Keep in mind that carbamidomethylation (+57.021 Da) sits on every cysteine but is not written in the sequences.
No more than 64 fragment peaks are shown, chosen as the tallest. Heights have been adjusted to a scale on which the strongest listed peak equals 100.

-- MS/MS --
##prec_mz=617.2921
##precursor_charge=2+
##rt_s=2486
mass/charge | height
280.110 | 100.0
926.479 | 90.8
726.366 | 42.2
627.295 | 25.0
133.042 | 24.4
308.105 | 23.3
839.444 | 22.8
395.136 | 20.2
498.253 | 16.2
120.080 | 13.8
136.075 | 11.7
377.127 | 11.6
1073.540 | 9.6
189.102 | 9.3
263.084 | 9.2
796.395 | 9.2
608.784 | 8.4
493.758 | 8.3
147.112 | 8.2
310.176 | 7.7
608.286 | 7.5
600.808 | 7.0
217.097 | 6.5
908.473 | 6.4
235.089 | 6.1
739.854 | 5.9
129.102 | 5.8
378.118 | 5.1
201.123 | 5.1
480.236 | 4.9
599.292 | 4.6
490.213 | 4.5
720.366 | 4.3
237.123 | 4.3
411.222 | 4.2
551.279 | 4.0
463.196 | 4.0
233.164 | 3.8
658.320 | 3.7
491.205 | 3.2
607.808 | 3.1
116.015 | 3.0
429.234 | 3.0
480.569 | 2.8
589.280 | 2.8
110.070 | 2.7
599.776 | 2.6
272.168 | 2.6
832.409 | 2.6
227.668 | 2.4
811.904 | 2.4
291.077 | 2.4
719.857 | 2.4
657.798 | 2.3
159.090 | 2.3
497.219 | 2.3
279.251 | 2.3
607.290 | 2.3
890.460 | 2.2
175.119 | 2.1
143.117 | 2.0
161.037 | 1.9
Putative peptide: CFSLVESTYK
Chance of being right: 99%
Could also be: none close
Mods: only the fixed ones; Elemental formula: C55H84N12O18S; Monoisotopic mass: 1232.5747 Da; Precursor mass error: -4.1 ppm; Explained intensity: 76%; Backbone bonds with an ion: 9 of 9; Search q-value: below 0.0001; Protein: N-acetylglucosamine-1-phosphotransferase subunit gamma (GNPTG, Q9UJJ9); Residues the ladder does not order: none
Assigned peaks:
- 120.080: immonium F
- 129.102: y1-H2O
- 133.042: a1
- 136.075: immonium Y
- 147.112: y1
- 201.123: int SL
- 280.110: a2
- 308.105: b2
- 310.176: y2
- 377.127: b3-H2O
- 395.136: b3
- 411.222: y3
- 429.234: int SLVE
- 490.213: b4-H2O
- 498.253: y4
- 589.280: b5-H2O
- 607.290: b5
- 608.286: parent-H2O²⁺
- 608.784: parent-NH3²⁺
- 627.295: y5
- 726.366: y6
- 839.444: y7
- 908.473: y8-H2O
- 926.479: y8
- 1073.540: y9

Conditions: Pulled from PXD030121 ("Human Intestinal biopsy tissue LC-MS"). Derived from Homo sapiens. Recorded for this sample: material: colon biopsy tissue; clinical group: severe ulcerative colitis; treatment: none (no infliximab history). Digested with trypsin. These are HCD spectra acquired on Orbitrap Exploris 480.